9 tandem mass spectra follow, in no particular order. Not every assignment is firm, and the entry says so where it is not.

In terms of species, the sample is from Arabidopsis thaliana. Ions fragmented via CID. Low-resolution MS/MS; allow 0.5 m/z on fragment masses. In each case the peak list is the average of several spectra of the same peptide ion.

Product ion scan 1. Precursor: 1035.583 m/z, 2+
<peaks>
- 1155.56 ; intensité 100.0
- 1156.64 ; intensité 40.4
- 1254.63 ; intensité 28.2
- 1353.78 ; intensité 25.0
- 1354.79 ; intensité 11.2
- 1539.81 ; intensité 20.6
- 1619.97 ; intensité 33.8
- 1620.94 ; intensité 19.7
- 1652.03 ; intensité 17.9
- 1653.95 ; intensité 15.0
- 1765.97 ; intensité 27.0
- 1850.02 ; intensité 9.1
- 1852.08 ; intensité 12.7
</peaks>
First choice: [+304.2054]-IIADVVPSEEFDK[+304.2054]
Est. probability: 90%
Source protein: ATP-dependent Clp protease proteolytic subunit-related protein 3, chloroplastic (CLPR3, Q8L770)
Peak identities: y_7+ 1155.56; y_8+ 1254.63; y_9+ 1353.78; y_11+ 1539.81; b_12+ 1619.97; y_7+ isotope 1156.64; y_9+ isotope 1354.79; b_12+ isotope 1620.94

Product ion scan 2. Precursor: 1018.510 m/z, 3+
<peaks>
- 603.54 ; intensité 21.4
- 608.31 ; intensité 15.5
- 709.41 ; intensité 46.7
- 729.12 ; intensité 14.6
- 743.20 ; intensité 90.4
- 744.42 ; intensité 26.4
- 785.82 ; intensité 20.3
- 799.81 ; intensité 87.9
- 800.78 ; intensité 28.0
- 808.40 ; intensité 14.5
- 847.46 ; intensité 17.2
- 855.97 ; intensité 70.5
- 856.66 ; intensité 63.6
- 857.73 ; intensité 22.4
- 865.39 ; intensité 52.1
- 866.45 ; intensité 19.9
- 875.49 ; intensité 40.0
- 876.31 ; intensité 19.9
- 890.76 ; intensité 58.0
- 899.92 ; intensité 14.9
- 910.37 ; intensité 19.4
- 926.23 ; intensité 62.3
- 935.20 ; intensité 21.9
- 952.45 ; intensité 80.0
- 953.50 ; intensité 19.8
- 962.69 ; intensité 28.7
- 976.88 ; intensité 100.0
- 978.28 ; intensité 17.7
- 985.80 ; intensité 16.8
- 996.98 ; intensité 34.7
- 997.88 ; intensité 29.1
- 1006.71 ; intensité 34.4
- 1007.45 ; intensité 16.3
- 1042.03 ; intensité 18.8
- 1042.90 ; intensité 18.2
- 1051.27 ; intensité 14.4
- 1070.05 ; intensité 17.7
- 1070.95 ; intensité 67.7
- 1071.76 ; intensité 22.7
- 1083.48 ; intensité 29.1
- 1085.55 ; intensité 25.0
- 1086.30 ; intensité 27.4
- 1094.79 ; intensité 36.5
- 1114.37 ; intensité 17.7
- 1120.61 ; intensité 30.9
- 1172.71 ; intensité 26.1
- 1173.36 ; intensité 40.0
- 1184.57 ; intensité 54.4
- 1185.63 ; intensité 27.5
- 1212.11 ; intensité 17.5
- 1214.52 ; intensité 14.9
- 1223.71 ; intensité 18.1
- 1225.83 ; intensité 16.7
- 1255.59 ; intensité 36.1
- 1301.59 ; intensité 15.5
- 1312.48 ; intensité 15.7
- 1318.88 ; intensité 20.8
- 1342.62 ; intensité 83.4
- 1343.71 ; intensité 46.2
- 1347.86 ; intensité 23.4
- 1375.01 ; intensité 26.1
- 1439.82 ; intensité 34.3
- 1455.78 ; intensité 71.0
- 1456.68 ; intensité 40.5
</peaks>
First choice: [+304.2054]-LANPTFGDLN[+0.9840]HLISATMSGVTC[+57.0215]C[+57.0215]LR
Est. probability: 70%
Close rivals: [+304.2054]-LAN[+0.9840]PTFGDLNHLISATMSGVTC[+57.0215]C[+57.0215]LR (confidence 30%)
Peak identities (best match): y_4+ 608.31; y_5+ 709.41; y_6+ 808.40; y_7+ 865.39; y_8+ 952.45; y_9+ 1083.48; y_10+ 1184.57; y_11+ 1255.59; y_12+ 1342.62; y_13+ 1455.78; y_24++ 1318.88; b_3+ 603.54; b_8+ 1120.61; b_12++ 799.81; b_13++ 856.66; b_14++ 899.92; b_20++ 1173.36; b_21++ 1223.71; b_18-H2O++ 1086.30; y_7-H2O+ or b_13-H2O++ 847.46; y_7+ isotope 866.45; y_8+ isotope 953.50; y_10+ isotope 1185.63; y_12+ isotope 1343.71; y_13+ isotope 1456.68

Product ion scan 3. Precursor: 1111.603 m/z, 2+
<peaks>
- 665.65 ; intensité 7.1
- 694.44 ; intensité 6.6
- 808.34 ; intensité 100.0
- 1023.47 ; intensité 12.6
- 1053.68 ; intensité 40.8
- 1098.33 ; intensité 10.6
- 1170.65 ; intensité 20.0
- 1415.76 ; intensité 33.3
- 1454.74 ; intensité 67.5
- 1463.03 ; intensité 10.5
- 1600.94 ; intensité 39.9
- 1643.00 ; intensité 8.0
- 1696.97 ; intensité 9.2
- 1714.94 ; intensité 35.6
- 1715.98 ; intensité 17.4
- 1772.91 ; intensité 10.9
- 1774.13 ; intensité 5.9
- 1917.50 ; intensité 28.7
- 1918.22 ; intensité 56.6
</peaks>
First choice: [+304.2054]-SGMIDDVFIGDFLGK[+304.2054]
Est. probability: 90%
Peak identities: y_7+ 1053.68; y_12+ 1643.00; b_5+ 808.34; b_11+ 1454.74; b_13+ 1714.94; b_13-H2O+ 1696.97; a_4+ 665.65; b_13+ isotope 1715.98

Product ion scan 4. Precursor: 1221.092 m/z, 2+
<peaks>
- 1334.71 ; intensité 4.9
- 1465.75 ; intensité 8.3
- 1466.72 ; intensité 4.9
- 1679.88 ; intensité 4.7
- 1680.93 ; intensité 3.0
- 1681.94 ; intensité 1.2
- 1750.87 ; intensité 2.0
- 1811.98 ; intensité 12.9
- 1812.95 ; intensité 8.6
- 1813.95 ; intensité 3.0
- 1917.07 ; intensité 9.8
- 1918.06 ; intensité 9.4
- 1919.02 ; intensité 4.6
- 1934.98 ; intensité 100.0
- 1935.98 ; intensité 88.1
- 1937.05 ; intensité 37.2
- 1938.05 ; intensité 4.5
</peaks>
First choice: [+304.2054]-SDPSATLSSTTPC[+57.0215]SDSTPLGR
Est. probability: 90%
Source protein: Peptidyl-prolyl cis-trans isomerase CYP28, chloroplastic (CYP28, O65220)
Peak identities: y_14+ 1465.75; y_16+ 1679.88; y_17+ 1750.87; y_19+ 1934.98; b_15+ 1811.98; y_19-H2O+ 1917.07; b_11-H2O+ 1334.71; y_14+ isotope 1466.72; y_16+ isotope 1680.93; b_15+ isotope 1812.95; y_19-H2O+ isotope 1918.06; y_19+ isotope 1935.98

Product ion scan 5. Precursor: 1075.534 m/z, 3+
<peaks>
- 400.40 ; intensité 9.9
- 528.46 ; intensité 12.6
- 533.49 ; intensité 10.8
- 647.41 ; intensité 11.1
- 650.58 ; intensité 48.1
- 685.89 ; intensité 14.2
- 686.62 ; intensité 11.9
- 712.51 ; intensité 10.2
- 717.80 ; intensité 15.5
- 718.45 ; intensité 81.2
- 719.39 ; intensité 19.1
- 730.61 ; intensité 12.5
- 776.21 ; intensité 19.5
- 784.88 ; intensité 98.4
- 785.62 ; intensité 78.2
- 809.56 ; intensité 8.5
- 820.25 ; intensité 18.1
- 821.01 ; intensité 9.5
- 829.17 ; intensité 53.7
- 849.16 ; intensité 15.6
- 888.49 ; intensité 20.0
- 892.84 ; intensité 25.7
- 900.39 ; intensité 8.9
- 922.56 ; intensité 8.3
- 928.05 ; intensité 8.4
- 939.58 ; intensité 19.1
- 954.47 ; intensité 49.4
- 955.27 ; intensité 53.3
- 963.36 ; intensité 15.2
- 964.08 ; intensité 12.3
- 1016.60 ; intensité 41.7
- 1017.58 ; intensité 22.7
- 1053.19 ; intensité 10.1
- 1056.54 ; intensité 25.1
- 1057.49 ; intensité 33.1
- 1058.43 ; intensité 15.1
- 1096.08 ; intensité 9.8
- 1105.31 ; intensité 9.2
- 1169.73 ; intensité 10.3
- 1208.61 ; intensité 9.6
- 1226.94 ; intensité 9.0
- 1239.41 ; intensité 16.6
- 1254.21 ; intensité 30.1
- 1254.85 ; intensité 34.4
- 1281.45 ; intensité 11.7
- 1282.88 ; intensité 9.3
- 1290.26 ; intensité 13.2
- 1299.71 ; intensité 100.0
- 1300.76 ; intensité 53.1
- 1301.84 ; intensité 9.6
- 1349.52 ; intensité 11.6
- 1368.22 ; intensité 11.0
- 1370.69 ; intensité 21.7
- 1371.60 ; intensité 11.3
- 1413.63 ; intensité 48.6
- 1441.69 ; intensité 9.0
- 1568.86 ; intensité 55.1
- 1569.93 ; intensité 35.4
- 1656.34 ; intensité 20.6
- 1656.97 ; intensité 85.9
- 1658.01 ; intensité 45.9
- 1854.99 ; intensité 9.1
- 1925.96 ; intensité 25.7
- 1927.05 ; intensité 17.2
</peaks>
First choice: [+304.2054]-WGVAPPAENGSASGAPTAPSVGASASDQPQR
Est. probability: 99%
Source protein: Protein TOPLESS (TPL, Q94AI7)
Peak identities: y_3+ 400.40; y_4+ 528.46; y_6+ 730.61; y_8+ 888.49; y_10+ 1016.60; y_13+ 1299.71; y_13++ 650.58; y_16+ 1568.86; y_16++ 784.88; y_18++ 849.16; y_19++ 892.84; y_23++ 1057.49; y_27++ 1254.21; b_3+ 647.41; b_4+ 718.45; b_9+ 1226.94; b_12+ 1441.69; b_15+ 1656.97; b_15++ 829.17; b_18+ 1925.96; b_21++ 1105.31; b_27++ 1349.52; b_28++ 1413.63; b_9-H2O+ 1208.61; b_18-H2O++ 954.47; b_21-H2O++ 1096.08; b_25-H2O++ 1239.41; b_26-H2O++ 1282.88; y_14++ or b_11++ 685.89; b_15-H2O++ or y_17++ 820.25; y_20++ or b_17++ 928.05; b_18++ or y_21-NH3++ 963.36; y_14+ or b_11+ 1370.69; b_17+ or y_20+ 1854.99; b_4+ isotope 719.39; y_10+ isotope 1017.58; y_13+ isotope 1300.76; y_16+ isotope 1569.93; b_15+ isotope 1658.01; b_18+ isotope 1927.05

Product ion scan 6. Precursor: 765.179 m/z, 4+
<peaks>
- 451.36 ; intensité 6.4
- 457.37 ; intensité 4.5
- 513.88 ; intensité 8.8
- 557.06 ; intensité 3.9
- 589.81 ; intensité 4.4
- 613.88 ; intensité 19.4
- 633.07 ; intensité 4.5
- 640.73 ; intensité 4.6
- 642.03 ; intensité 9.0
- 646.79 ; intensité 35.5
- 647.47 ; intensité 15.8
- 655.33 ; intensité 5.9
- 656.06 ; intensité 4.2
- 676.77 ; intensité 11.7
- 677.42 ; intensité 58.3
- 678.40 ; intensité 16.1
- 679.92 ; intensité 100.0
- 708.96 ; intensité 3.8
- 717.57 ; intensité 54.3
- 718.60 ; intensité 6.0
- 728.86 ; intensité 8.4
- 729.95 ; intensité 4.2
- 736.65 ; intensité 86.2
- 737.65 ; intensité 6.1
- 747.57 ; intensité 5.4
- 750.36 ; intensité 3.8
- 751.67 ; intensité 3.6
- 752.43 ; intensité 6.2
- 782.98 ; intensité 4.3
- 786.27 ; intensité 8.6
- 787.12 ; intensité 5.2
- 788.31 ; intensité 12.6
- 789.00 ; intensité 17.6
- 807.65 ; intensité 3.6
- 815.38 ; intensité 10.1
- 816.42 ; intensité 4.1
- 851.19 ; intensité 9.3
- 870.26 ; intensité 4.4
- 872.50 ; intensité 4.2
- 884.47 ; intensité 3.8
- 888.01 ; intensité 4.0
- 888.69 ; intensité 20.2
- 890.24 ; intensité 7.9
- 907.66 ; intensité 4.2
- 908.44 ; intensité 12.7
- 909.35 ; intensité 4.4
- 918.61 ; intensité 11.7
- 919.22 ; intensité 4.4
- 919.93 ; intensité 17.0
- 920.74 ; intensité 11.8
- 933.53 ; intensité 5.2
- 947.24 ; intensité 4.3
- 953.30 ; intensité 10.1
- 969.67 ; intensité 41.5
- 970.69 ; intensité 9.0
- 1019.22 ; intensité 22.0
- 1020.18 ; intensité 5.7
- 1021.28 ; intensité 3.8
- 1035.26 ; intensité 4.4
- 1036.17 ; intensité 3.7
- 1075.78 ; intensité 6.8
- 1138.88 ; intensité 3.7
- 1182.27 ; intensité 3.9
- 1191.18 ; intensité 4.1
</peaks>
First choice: [+304.2054]-SAAEHLISTLEDPVAVVLGSSPEK[+304.2054]
Est. probability: 99%
Source protein: Alanine--tRNA ligase, chloroplastic/mitochondrial (EMB86, Q9FFC7)
Peak identities: y_1+ 451.36; y_3+ 677.42; y_5+ 851.19; y_6+ 908.44; b_7++ 513.88; b_11++ 728.86; b_12++ 786.27; b_14++ 884.47; b_15++ 919.93; b_16++ 969.67; b_17++ 1019.22; b_18++ 1075.78; b_21++ 1191.18; y_3+ isotope 678.40; y_6+ isotope 909.35

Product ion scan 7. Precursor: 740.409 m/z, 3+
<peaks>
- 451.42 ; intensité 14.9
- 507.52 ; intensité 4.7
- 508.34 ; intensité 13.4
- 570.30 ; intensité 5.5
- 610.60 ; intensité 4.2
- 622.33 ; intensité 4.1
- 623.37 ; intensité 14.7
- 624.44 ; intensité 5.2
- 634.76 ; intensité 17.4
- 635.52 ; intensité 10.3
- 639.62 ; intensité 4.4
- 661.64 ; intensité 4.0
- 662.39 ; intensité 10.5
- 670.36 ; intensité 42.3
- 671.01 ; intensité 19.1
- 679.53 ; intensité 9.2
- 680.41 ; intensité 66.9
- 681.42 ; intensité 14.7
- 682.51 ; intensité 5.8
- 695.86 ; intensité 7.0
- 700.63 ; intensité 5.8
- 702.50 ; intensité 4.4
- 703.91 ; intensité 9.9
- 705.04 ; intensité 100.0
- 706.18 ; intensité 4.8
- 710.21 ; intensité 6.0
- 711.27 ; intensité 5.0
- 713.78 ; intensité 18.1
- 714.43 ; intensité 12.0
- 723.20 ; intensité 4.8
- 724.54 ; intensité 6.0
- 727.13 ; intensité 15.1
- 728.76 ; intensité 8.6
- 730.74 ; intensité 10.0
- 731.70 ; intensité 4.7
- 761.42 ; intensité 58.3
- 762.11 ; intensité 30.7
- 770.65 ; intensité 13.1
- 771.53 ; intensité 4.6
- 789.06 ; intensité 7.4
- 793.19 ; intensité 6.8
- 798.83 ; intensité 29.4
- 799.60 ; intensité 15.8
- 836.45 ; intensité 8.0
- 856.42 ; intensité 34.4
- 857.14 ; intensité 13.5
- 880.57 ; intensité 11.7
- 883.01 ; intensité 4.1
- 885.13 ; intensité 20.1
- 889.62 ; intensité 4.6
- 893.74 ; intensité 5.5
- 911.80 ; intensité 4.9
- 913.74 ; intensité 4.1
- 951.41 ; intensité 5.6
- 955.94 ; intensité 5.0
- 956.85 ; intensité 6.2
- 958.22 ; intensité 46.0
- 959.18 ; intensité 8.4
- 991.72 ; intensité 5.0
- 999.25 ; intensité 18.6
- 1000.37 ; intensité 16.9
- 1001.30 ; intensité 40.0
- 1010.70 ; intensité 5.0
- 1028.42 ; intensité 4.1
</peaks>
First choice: [+304.2054]-LGHADLVEEASLGDGK[+304.2054]
Est. probability: 99%
Source protein: T-complex protein 1 subunit delta (CCT4, Q9LV21)
Peak identities: y_1+ 451.42; y_2+ 508.34; y_3+ 623.37; y_4+ 680.41; y_6+ 880.57; b_7+ 1010.70; b_9++ 634.76; b_10++ 670.36; b_11++ 713.78; b_12++ 770.65; b_13++ 798.83; b_14++ 856.42; b_15++ 885.13; y_4-H2O+ 662.39; b_11-H2O++ 705.04; b_12-H2O++ 761.42; y_3+ isotope 624.44; y_4+ isotope 681.42

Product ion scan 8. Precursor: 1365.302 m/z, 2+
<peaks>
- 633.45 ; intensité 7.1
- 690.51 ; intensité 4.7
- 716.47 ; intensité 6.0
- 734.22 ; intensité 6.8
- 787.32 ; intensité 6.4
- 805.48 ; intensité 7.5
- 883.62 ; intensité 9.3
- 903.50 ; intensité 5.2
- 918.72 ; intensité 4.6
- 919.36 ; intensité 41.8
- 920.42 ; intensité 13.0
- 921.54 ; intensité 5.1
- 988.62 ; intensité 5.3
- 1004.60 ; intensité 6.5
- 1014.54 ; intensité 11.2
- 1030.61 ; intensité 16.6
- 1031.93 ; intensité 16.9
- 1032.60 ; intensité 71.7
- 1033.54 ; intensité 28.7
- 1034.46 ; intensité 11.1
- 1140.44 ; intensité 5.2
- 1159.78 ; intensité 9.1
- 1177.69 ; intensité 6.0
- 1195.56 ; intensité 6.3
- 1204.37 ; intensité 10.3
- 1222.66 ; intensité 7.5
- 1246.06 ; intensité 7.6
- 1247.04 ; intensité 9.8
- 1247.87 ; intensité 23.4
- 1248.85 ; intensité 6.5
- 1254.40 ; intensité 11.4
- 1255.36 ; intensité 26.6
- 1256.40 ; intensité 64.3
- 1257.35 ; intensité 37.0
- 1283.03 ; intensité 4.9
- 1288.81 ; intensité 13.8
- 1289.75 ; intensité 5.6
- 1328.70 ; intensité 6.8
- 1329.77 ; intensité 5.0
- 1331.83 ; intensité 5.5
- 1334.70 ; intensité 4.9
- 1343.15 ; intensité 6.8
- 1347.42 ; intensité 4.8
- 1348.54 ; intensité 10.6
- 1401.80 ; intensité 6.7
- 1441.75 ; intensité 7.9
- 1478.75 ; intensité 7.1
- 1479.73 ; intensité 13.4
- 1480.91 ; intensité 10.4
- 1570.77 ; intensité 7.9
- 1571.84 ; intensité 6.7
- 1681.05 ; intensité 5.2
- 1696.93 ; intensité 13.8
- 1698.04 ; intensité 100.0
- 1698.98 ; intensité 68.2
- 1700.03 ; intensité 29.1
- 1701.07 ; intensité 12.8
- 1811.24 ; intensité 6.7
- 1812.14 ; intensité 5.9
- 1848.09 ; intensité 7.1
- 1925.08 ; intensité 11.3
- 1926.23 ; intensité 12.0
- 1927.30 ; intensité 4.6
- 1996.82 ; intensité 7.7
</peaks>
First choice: [+304.2054]-AGTVTANIPQAIEEFK[+304.2054]K[+304.2054]
Est. probability: 99%
Source protein: Large ribosomal subunit protein uL1c (RPL1, Q9LY66)
Peak identities: y_2+ 883.62; y_3+ 1030.61; y_4+ 1159.78; y_5+ 1288.81; y_6+ 1401.80; y_9+ 1698.04; y_10+ 1811.24; y_11+ 1925.08; y_16++ 1177.69; b_4+ 633.45; b_5+ 734.22; b_6+ 805.48; b_7+ 919.36; b_8+ 1032.60; b_11+ 1328.70; b_12+ 1441.75; b_13+ 1570.77; y_9-NH3+ 1681.05; b_5-H2O+ 716.47; b_6-H2O+ 787.32; b_8-H2O+ 1014.54; a_8+ 1004.60; b_7+ isotope 920.42; b_8+ isotope 1033.54; y_5+ isotope 1289.75; b_11+ isotope 1329.77; b_13+ isotope 1571.84; y_9+ isotope 1698.98; y_10+ isotope 1812.14; y_11+ isotope 1926.23

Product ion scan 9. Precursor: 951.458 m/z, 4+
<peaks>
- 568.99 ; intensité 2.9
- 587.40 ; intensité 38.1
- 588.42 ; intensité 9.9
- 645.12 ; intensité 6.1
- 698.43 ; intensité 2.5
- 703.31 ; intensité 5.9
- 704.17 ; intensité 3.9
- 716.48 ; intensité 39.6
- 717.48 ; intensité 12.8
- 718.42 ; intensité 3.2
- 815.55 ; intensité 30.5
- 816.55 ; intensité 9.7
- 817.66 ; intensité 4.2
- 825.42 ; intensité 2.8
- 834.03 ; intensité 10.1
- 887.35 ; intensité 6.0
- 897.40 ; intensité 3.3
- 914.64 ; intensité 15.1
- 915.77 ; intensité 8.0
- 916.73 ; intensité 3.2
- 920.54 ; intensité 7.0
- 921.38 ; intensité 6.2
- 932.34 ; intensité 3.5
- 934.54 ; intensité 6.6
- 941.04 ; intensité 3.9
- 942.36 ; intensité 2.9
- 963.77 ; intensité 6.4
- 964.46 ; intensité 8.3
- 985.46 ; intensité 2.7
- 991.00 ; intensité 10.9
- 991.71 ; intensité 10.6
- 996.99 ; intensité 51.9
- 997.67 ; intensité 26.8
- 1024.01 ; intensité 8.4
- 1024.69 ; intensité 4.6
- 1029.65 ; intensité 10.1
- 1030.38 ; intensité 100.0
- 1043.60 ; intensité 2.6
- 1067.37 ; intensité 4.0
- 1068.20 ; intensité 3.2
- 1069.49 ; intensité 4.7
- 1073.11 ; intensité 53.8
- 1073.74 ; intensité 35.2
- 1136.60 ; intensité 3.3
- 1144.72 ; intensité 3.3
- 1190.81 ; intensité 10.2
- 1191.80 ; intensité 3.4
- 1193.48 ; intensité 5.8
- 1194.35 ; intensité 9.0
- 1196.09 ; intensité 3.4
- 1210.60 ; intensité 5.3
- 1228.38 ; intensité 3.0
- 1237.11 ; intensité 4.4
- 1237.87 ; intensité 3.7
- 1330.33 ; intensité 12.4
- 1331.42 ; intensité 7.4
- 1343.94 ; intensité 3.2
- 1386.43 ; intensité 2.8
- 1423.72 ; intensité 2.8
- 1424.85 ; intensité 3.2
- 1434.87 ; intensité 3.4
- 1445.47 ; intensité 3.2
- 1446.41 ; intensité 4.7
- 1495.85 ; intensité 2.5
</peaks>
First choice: [+304.2054]-VEEEEESSTVNEGDDK[+304.2054]SGETEVVEPSEVR
Est. probability: 90%
Source protein: Heat shock protein 90-5, chloroplastic (HSP90-5, Q9SIF2)
Peak identities: y_5+ 587.40; y_6+ 716.48; y_7+ 815.55; y_8+ 914.64; y_9+ 1043.60; y_10+ 1144.72; y_19++ 1190.81; b_5+ 920.54; b_7+ 1136.60; b_10+ 1423.72; b_12++ 834.03; b_17++ 1237.11; b_19++ 1330.33; b_21++ 1445.47; y_6-H2O+ 698.43; y_5+ isotope 588.42; y_6+ isotope 717.48; y_7+ isotope 816.55; y_8+ isotope 915.77